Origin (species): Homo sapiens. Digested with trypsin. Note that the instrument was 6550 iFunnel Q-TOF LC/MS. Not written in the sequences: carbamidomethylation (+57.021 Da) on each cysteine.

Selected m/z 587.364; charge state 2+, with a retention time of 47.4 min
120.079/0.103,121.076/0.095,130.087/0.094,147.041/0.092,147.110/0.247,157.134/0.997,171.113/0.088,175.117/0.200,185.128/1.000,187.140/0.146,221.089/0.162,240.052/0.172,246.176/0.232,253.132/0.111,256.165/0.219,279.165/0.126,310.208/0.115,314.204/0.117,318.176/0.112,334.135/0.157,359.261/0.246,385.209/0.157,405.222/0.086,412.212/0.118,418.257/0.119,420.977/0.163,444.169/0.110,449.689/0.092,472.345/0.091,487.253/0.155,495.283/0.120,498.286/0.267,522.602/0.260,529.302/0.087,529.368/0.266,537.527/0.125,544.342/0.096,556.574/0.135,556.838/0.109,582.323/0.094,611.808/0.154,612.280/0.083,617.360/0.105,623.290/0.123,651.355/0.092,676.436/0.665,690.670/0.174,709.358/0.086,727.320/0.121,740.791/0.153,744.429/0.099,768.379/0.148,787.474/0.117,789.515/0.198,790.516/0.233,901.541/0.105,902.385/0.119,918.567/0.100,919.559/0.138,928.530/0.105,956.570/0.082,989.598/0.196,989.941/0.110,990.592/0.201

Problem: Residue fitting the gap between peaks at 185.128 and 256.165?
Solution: The distance between the peaks is 71.037, which fits the residue mass of alanine (A), 71.037.

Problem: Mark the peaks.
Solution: 120.079 -> immonium F | 130.087 -> y1-NH3+ | 147.110 -> y1+ | 157.134 -> a2+ | 171.113 -> int GL | 185.128 -> b2+ | 246.176 -> y2+ | 256.165 -> b3+ | 359.261 -> y3+ | 385.209 -> b4+ | 472.345 -> y4+ | 498.286 -> b5+ | 529.368 -> y5+ | 676.436 -> y6+ | 789.515 -> y7+ | 901.541 -> y8-NH3+ | 918.567 -> y8+ | 928.530 -> b9+ | 989.598 -> y9+

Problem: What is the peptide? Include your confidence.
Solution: ALAELFGLLVK 0.99

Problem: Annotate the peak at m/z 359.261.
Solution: Assignment for m/z 359.261: y3+, i.e. the last 3 residues (LVK), charge 1+.

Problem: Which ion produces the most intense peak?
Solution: m/z 185.128 is labelled b2+, which refers to the first 2 residues (AL), charge 1+.